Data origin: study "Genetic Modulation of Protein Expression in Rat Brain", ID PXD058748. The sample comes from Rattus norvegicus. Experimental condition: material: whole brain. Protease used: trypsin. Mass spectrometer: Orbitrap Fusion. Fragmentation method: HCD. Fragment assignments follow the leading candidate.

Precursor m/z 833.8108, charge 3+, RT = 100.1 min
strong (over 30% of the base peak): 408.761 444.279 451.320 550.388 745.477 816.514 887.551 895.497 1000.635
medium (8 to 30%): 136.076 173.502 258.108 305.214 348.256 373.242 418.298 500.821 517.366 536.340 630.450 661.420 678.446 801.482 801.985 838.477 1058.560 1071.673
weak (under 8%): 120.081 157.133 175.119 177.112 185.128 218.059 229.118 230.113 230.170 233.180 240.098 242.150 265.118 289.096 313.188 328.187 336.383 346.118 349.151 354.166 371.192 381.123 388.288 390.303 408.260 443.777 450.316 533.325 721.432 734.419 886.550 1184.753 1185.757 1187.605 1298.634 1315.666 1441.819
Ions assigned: {"451.32": "y1", "550.39": "y2", "678.45": "y3", "838.48": "y4", "895.50": "y5", "1058.56": "y6", "1187.61": "y7", "1315.67": "y8", "418.30": "b1", "517.37": "b2", "630.45": "b3", "745.48": "b4", "816.51": "b5", "887.55": "b6", "1000.64": "b7", "1071.67": "b8", "1184.75": "b9", "661.42": "y3-NH3", "1298.63": "y8-NH3", "390.30": "a1", "157.13": "int(AL-CO)", "185.13": "int(AL)", "218.06": "int(GC(+57.02))", "229.12": "int(LD)", "230.11": "int(QE-CO)", "240.10": "int(QE-H2O)", "242.15": "int(LQ)", "258.11": "int(QE)", "289.10": "int(C(+57.02)Q)", "313.19": "int(ALQ)", "328.19": "int(VLD)", "346.12": "int(GC(+57.02)Q)", "371.19": "int(LQE)", "381.12": "int(YGC(+57.02))", "136.08": "imm Y", "305.21": "cleaved tag", "1185.76": "b9 isotope"}
Candidate: (+304.21)-LVLDAALALQEYGC(+57.02)QVK(+304.21)
Assignment confidence: 99%
Lower-ranked matches: none
PTMs: a TMTpro tag on the N-terminus, carbamidomethylation on C14 and a TMTpro tag on K17 | Chemical formula: C100[13C]14H189N23[15N]4O32S | Precursor mass error: +1.7 ppm | Explained intensity: 64% | Protein match: Alpha-1,3/1,6-mannosyltransferase ALG2 (Alg2, A6KJG8)